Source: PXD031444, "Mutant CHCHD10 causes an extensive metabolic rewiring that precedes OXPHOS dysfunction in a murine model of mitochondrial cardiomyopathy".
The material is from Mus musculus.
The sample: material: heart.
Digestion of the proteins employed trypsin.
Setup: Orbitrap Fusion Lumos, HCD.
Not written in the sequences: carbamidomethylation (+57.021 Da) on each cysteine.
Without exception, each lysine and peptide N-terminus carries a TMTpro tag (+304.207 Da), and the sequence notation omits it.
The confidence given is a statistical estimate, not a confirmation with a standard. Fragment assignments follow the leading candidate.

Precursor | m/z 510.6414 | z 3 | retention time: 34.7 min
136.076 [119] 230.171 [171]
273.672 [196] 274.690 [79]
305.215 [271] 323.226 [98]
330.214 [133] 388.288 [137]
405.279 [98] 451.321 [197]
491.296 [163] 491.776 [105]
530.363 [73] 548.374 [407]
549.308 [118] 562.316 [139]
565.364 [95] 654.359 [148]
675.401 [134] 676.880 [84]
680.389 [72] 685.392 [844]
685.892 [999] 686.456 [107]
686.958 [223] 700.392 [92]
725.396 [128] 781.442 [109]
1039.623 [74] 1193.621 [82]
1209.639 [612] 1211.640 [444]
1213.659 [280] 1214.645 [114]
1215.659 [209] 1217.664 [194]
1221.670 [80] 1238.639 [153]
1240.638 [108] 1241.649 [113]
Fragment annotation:
y1: 451.321
y2: 548.374
y2++: 274.690
y6: 1039.623
b1: 491.296
b2: 654.359
b3: 725.396
b5++: 491.776
y2-H2O: 530.363
immonium Y: 136.076
tag ion: 305.215
Putative peptide: WYATRPK
Conf.: 98%
Other possibilities: none in contention
PTMs: only the fixed ones
Molecular formula: C60[13C]14H114N14[15N]4O16
Mass error: +0.8 ppm
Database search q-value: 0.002
Source protein: Long-chain-fatty-acid--CoA ligase 1 (Acsl1, P41216)
Neutral mass: 1528.902 Da
Residues the ladder does not order: T4-R5